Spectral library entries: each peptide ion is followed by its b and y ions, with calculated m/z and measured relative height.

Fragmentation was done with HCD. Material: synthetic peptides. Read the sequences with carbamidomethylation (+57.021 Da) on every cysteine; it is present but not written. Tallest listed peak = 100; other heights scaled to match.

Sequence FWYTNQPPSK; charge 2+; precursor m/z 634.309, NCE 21
147.113	5 y1
331.198	4 y3
334.155	68 b2
428.250	41 y4
467.735	5 y8^2
497.218	14 b3
556.309	9 y5
560.775	11 y9^2
598.266	5 b4
670.352	12 y6
771.400	39 y7
840.367	14 b6
934.463	100 y8

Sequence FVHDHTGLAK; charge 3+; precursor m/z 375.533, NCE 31
147.113	76 y1
218.150	55 y2
247.144	11 b2
318.648	8 b5^2
331.234	8 y3
371.198	7 y7^2
384.203	7 b3
388.255	34 y4
397.683	12 b7^2
439.728	100 y8^2
489.303	18 y5
626.362	23 y6
741.389	30 y7
794.358	10 b7

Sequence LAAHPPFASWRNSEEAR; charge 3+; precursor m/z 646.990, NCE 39
175.119	43 y1
185.128	22 b2
246.156	28 y2
256.166	5 b3
375.199	9 y3
393.224	4 b4
567.768	4 y9^2
591.273	5 y5
603.286	8 y10^2
676.821	10 y11^2
705.316	10 y6
725.347	43 y12^2
773.873	100 y13^2
842.403	5 y14^2
1047.497	3 y8
1205.566	3 y10

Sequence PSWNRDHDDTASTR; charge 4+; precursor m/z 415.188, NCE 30
175.119	20 y1
182.103	2 y3^2
185.092	5 b2
276.167	18 y2
298.472	3 b7^3
336.814	12 b8^3
363.199	100 y3
375.157	50 b9^3
408.839	5 b10^3
434.236	52 y4
447.204	12 b7^2
491.887	6 y12^3
504.718	12 b8^2
520.898	21 y13^3
535.283	22 y5
562.231	40 b9^2
612.755	13 b10^2
644.287	9 y11^2
650.310	12 y6
756.342	6 b6
765.337	4 y7
893.401	2 b7

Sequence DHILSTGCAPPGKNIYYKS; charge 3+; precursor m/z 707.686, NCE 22
106.050	3 y1
234.145	18 y2
253.093	86 b2
366.177	60 b3
397.208	11 y3
442.700	3 b8^2
478.219	9 b9^2
479.261	27 b4
526.745	6 b10^2
560.271	4 y4
566.293	5 b5
583.814	63 y10^2
619.332	6 y11^2
667.341	4 b6
667.830	3 b13^2
673.356	9 y5
724.362	3 b7
724.851	8 b14^2
727.858	12 y13^2
778.382	11 y14^2
781.393	12 b15^2
787.398	3 y6
821.898	55 y15^2
862.925	19 b16^2
878.440	100 y16^2
884.393	7 b8
934.982	80 y17^2
944.457	23 b17^2
955.430	36 b9
1052.483	3 b10
1069.568	13 y9
1166.620	16 y10

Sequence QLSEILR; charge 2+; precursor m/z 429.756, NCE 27
175.119	19 y1
242.150	6 b2
265.668	1 y4^2
288.203	29 y2
309.184	8 y5^2
329.182	1 b3
365.727	1 y6^2
401.287	47 y3
530.330	21 y4
617.362	100 y5
684.393	1 b6
730.446	8 y6

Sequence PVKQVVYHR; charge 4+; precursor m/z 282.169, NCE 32
156.593	10 y2^2
175.119	100 y1
197.128	14 b2
227.145	1 b4^2
238.124	10 y3^2
287.658	5 y4^2
312.178	71 y2
325.223	4 b3
453.282	3 b4
475.241	95 y3
552.350	2 b5
574.310	40 y4
673.378	16 y5
801.437	8 y6

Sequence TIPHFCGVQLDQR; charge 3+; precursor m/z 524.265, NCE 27
175.119	2 y1
215.139	15 b2
266.148	1 y4^2
303.178	25 y2
330.177	2 y5^2
407.189	1 b7^2
418.204	8 y3
456.723	2 b8^2
520.753	1 b9^2
531.289	18 y4
577.295	1 b10^2
630.301	11 y10^2
659.347	24 y5
678.828	100 y11^2
758.416	1 y6
813.371	8 b7
815.437	3 y7
912.440	5 b8
975.468	5 y8
1040.498	3 b9
1122.536	14 y9